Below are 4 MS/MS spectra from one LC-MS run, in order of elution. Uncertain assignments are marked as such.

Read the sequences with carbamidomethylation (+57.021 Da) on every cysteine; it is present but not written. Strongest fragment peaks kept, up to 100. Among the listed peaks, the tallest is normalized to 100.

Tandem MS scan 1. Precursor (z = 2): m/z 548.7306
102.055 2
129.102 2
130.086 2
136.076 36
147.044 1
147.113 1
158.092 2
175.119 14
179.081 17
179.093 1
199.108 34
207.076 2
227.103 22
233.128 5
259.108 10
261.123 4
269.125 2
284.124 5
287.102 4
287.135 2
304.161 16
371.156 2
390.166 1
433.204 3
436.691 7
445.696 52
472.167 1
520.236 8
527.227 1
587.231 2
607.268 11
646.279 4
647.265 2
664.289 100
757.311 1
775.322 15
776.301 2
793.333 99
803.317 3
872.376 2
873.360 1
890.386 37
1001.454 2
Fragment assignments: [(102.055, "imm. E"), (136.076, "imm. Y"), (158.092, "y1-NH3"), (175.119, "y1"), (179.081, "a1"), (199.108, "internal PE-CO"), (207.076, "b1"), (227.103, "internal PE"), (284.124, "internal PEG"), (287.135, "y2-NH3"), (304.161, "y2"), (371.156, "internal PEGS"), (433.204, "y3"), (436.691, "y8-H2O^2"), (445.696, "y8^2"), (520.236, "y4"), (587.231, "internal PEGSSE"), (607.268, "y5"), (646.279, "y6-H2O"), (647.265, "y6-NH3"), (664.289, "y6"), (775.322, "y7-H2O"), (776.301, "y7-NH3"), (793.333, "y7"), (872.376, "y8-H2O"), (873.360, "y8-NH3"), (890.386, "y8")]
What it could be: {"(carb)-YPEGSSEER": 0.99}
Mass error: -0.2 ppm | Measured neutral mass: 1095.447 Da | Stretches of unproven order: none

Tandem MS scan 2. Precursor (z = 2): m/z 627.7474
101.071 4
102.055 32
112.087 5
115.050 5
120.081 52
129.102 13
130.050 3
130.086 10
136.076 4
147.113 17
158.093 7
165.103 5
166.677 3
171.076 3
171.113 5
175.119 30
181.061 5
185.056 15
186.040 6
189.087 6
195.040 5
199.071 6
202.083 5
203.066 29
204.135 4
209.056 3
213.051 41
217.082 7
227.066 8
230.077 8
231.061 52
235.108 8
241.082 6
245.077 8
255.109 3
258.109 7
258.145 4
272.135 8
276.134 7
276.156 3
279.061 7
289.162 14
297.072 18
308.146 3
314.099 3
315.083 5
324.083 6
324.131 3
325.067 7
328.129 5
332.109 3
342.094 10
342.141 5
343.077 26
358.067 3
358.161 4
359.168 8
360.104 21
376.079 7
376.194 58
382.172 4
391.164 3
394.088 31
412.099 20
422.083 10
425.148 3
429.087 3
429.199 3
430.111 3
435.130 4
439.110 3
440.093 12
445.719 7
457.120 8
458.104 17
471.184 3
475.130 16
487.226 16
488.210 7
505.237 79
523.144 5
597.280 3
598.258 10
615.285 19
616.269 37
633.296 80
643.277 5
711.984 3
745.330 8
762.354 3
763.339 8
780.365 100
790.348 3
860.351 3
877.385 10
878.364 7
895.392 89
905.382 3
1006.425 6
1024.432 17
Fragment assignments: [(101.071, "imm. Q"), (102.055, "imm. E"), (112.087, "imm. R-NH3"), (120.081, "imm. F"), (158.093, "y1-NH3"), (175.119, "y1"), (189.087, "internal ES-CO"), (199.071, "internal ES-H2O"), (202.083, "internal SN"), (203.066, "a2"), (213.051, "b2-H2O"), (217.082, "internal ES"), (227.066, "internal N(deam)E-H2O"), (231.061, "b2"), (245.077, "internal N(deam)E"), (258.109, "internal QE"), (272.135, "y2-NH3"), (276.134, "internal FQ"), (289.162, "y2"), (308.146, "y5-H2O^2"), (332.109, "a3"), (342.094, "b3-H2O"), (343.077, "b3-NH3"), (359.168, "y3-NH3"), (360.104, "b3"), (376.194, "y3"), (382.172, "y6-NH3^2"), (391.164, "internal DFQ"), (457.120, "b4-H2O"), (458.104, "b4-NH3"), (475.130, "b4"), (487.226, "y4-H2O"), (488.210, "y4-NH3"), (505.237, "y4"), (615.285, "y5-H2O"), (616.269, "y5-NH3"), (633.296, "y5"), (762.354, "y6-H2O"), (763.339, "y6-NH3"), (780.365, "y6"), (877.385, "y7-H2O"), (878.364, "y7-NH3"), (895.392, "y7"), (1006.425, "y8-H2O"), (1024.432, "y8")]
What it could be: {"DN(deam)EDFQESNR": 0.99}
Mass error: +0.5 ppm | Organism: Homo sapiens | Measured neutral mass: 1253.480 Da | Stretches of unproven order: D1-N2

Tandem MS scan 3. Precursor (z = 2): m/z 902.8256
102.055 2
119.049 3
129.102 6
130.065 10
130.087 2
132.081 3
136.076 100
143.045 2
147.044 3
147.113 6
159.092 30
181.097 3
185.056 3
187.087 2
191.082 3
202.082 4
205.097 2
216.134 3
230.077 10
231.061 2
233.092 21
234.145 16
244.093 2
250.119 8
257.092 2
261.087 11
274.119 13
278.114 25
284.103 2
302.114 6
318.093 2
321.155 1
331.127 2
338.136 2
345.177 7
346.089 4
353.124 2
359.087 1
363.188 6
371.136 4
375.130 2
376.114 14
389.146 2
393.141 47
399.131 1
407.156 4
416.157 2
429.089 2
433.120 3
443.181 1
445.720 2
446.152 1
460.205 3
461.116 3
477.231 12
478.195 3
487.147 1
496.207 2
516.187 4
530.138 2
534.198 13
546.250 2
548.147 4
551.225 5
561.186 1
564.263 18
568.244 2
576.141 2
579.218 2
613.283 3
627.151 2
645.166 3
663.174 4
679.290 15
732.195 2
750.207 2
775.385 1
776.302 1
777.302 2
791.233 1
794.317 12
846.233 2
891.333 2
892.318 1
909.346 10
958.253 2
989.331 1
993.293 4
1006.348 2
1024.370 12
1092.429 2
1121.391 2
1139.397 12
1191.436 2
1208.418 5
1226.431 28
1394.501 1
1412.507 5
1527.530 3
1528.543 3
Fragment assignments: [(102.055, "imm. E"), (129.102, "y1-H2O"), (130.087, "y1-NH3"), (136.076, "imm. Y"), (147.113, "y1"), (159.092, "imm. W"), (202.082, "internal SN"), (216.134, "y2-H2O"), (230.077, "internal ND"), (231.061, "internal DD"), (234.145, "y2"), (244.093, "internal NE"), (250.119, "a2"), (261.087, "b2-NH3"), (274.119, "internal WS"), (278.114, "b2"), (302.114, "internal DW"), (318.093, "internal SDD"), (331.127, "internal SNE"), (345.177, "y3-H2O"), (346.089, "internal DDD"), (363.188, "y3"), (375.130, "b3-H2O"), (376.114, "b3-NH3"), (389.146, "y7-NH3^2"), (393.141, "b3"), (416.157, "internal NDW"), (433.120, "internal SDDD"), (446.152, "internal DSNE"), (460.205, "y4-NH3"), (461.116, "internal DDDD"), (477.231, "y4"), (546.250, "y5-H2O"), (551.225, "a4"), (564.263, "y5"), (579.218, "b4"), (679.290, "y6"), (776.302, "y7-H2O"), (794.317, "y7"), (891.333, "y8-H2O"), (892.318, "y8-NH3"), (909.346, "y8"), (1024.370, "y9"), (1121.391, "y10-H2O"), (1139.397, "y10"), (1208.418, "y11-H2O"), (1226.431, "y11"), (1394.501, "y12-H2O"), (1412.507, "y12"), (1527.530, "y13"), (1528.543, "y13 M+1")]
What it could be: {"YNDWSDDDDDSNESK": 0.99}
Mass error: +1.3 ppm | Organism: Homo sapiens | Measured neutral mass: 1803.637 Da | Stretches of unproven order: Y1-N2

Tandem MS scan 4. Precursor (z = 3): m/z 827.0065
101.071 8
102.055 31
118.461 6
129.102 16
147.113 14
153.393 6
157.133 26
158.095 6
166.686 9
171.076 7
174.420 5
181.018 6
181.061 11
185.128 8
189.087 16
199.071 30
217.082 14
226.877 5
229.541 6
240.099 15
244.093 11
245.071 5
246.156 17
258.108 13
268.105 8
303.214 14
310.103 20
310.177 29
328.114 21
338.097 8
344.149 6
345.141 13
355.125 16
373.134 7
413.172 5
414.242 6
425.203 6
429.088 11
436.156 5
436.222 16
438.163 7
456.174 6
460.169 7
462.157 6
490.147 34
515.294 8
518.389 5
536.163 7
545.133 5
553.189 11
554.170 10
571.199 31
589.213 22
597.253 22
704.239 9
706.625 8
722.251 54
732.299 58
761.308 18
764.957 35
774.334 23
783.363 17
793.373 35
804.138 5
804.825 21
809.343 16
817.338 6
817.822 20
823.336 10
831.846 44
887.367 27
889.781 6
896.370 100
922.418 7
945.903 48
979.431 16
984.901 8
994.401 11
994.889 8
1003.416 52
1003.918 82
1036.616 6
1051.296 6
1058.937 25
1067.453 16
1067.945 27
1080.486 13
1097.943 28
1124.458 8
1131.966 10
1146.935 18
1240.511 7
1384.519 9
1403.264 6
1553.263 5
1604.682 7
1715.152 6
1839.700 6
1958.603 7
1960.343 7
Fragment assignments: [(101.071, "imm. Q"), (102.055, "a1"), (129.102, "y1-H2O"), (147.113, "y1"), (189.087, "a2"), (199.071, "b2-H2O"), (217.082, "b2"), (240.099, "internal EQ-H2O"), (244.093, "internal QD"), (258.108, "internal EQ"), (310.177, "y2"), (328.114, "b3-H2O"), (345.141, "internal SEQ"), (355.125, "internal EQD-H2O"), (373.134, "internal EQD"), (425.203, "y3"), (456.174, "b4-H2O"), (460.169, "internal SEQD"), (571.199, "b5-H2O"), (589.213, "b5"), (597.253, "y5"), (774.334, "y14^2"), (793.373, "y7"), (823.336, "y15-NH3^2"), (831.846, "y15^2"), (887.367, "y16-H2O^2"), (896.370, "y16^2"), (922.418, "y8"), (945.903, "y17^2"), (979.431, "y9"), (994.401, "y18-H2O^2"), (1003.416, "y18^2"), (1003.918, "y18^2 M+1"), (1058.937, "y19-NH3^2"), (1067.453, "y19^2"), (1067.945, "y19^2 M+1"), (1080.486, "y10"), (1131.966, "y20^2")]
What it could be: {"ESEQDVEDSQN(deam)HTGEPVGDDYK": 0.60, "ESEQDVEDSQ(deam)NHTGEPVGDDYK": 0.40}
Organism: Homo sapiens | Measured neutral mass: 2477.998 Da

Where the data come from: In terms of species, the sample is from Homo sapiens. Sample conditions: clinical group: histologically normal; time: adult; material: adrenal gland; extract: basic reversed-phase peptide fractionation; method: basic reversed-phase fractionation, LTQ Orbitrap Velos; fraction: 09. The digest was prepared with trypsin. Precursors were fragmented using HCD.